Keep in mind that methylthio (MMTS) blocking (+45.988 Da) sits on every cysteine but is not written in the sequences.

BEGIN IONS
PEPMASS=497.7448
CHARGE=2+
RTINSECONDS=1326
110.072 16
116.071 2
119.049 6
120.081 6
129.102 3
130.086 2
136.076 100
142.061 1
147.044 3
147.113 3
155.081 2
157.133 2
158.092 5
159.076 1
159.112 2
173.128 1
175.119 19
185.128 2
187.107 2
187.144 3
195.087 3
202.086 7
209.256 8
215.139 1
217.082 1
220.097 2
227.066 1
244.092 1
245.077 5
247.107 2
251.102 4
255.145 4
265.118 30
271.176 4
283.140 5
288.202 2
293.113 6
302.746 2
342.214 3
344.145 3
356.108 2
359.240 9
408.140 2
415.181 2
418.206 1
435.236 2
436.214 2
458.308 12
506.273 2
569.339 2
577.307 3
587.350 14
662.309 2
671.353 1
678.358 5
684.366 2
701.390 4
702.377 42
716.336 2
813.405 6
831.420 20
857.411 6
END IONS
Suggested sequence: YEN(deam)EVALR
Certainty: near certain
Theoretical neutral mass: 993.4767 Da
Precursor mass error: -1.7 ppm
Intensity explained: 70%
Backbone bonds with an ion: 7 of 7
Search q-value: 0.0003
Source protein: Keratin, type I cytoskeletal 10 (KRT10, P13645)
Position in protein: 238-245
Organism: Homo sapiens
Observed mass: 993.475 Da
Ions assigned: Imm-Y 136.076 | int AL-CO 157.133 | y1-NH3 158.092 | y1 175.119 | int AL 185.128 | int EN(deam)-CO 217.082 | int EN(deam)-H2O 227.066 | int EN(deam) 245.077 | a2 265.118 | y2-NH3 271.176 | y2 288.202 | b2 293.113 | y3-NH3 342.214 | int N(deam)EV 344.145 | y3 359.240 | b3 408.140 | int N(deam)EVA 415.181 | y4 458.308 | y5-H2O 569.339 | y5 587.350 | y6-H2O 684.366 | y6 702.377 | y7-H2O 813.405 | y7 831.420

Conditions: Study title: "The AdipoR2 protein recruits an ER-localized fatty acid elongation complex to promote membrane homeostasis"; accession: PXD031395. The study covers Caenorhabditis elegans and Homo sapiens. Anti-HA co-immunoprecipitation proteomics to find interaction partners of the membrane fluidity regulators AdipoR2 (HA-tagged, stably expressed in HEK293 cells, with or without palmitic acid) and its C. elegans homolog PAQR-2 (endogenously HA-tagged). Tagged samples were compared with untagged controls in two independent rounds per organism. Sample conditions: strain: HEK293; material: cells; genotype: HA::AdipoR2 stable expression; extract: anti-HA immunoprecipitate; method: Q Exactive HF, HCD. Enzyme used for proteolysis: trypsin. Tandem mass spectra were obtained by HCD.